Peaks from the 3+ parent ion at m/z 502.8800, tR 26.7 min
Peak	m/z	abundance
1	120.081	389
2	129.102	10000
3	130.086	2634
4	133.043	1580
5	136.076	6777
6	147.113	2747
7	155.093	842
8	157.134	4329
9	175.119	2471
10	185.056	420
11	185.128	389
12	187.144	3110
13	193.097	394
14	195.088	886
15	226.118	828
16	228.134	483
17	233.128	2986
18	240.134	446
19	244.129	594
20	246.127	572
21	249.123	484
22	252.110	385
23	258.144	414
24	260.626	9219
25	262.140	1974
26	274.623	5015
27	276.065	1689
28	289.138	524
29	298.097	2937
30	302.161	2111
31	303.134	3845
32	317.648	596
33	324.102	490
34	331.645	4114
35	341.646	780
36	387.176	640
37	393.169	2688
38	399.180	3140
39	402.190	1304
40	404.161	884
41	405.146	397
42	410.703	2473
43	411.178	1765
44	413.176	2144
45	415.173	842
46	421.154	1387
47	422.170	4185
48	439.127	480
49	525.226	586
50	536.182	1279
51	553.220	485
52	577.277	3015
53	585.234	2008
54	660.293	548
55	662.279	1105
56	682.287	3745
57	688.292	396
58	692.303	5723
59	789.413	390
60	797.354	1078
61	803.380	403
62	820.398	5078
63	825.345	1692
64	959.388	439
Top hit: HC[Carbamidomethyl]LHGGYPYC[Carbamidomethyl]DK - 0.99
Modified residues: carbamidomethylation on C2 and carbamidomethylation on C10
Mass error: +0.1 ppm
Backbone bonds with an ion: 10 of 11
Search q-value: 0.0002
From protein: Aldose 1-epimerase (galM, Q73MZ9)
Location: 103-114
Measured neutral mass: 1505.618 Da
Order taken from the database: H1-C2
Explained peaks: 129.102 y1-H2O | 130.086 y1-NH3 | 133.043 Imm-C(cam) | 136.076 Imm-Y | 147.113 y1 | 195.088 internal-HG | 244.129 y2-H2O | 252.110 internal-HGG | 262.140 y2 | 274.623 b4²⁺ | 276.065 internal-C[Carbamidomethyl]D | 298.097 b2 | 303.134 b5²⁺ | 324.102 internal-YC[Carbamidomethyl] | 331.645 b6²⁺ | 341.646 y5²⁺ | 393.169 b3-H2O | 404.161 y3-H2O | 405.146 y3-NH3 | 411.178 b3 | 413.176 b7²⁺ | 415.173 internal-HGGY | 421.154 internal-PYC[Carbamidomethyl] | 422.170 y3 | 439.127 internal-YC[Carbamidomethyl]D | 536.182 internal-PYC[Carbamidomethyl]D | 585.234 y4 | 662.279 b6 | 682.287 y5 | 797.354 a7 | 825.345 b7 | 959.388 y8

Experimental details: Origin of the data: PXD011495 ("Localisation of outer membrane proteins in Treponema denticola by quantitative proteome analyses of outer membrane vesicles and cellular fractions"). The sample comes from Treponema denticola ATCC 35405. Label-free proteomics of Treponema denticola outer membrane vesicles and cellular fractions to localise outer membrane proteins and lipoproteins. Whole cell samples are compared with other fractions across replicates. The proteins were cleaved with trypsin. Which instrument? Q Exactive.